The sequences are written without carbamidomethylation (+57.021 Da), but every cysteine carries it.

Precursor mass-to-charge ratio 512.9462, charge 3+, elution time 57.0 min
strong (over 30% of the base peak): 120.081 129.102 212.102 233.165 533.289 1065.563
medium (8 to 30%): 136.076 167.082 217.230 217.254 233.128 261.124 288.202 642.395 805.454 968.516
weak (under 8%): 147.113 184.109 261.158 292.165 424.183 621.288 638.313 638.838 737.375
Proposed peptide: FLPNPYYKPELR
Estimated confidence: confident, 99%
Calculated mass: 1535.8136 Da | Error: +2.0 ppm | Intensity explained: 81% | Cleavages seen: 6 of 11 | From protein: Nucleotide-binding protein SMU_1306c (SMU_1306c, Q8DTM7) | Position in protein: 193-204 | Measured neutral mass: 1535.817 Da | Residues the ladder does not order: F1-L2, P3-N4, K8-E10, L11-R12
Peak annotations: 288.202: y2, 642.395: y5, 805.454: y6, 968.516: y7, 1065.563: y8, 533.289: y8(2+), 638.838: y10(2+), 261.158: b2, 233.165: a2, 184.109: PN-CO internal, 212.102: PN internal, 233.128: PY-CO internal, 261.124: PY internal, 292.165: YK internal, 424.183: PYY internal, 120.081: F immonium, 136.076: Y immonium

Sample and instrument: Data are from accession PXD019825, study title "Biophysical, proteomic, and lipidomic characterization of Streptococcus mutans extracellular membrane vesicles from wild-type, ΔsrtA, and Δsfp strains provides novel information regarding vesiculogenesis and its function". The sample analysed here came from Streptococcus mutans serotype C. Conditions of this sample: material: cytoplasmic membrane; medium: Terleckyj defined medium; genotype: sfp deletion. Proteolysis was carried out with trypsin. The instrument in this experiment was Q Exactive HF.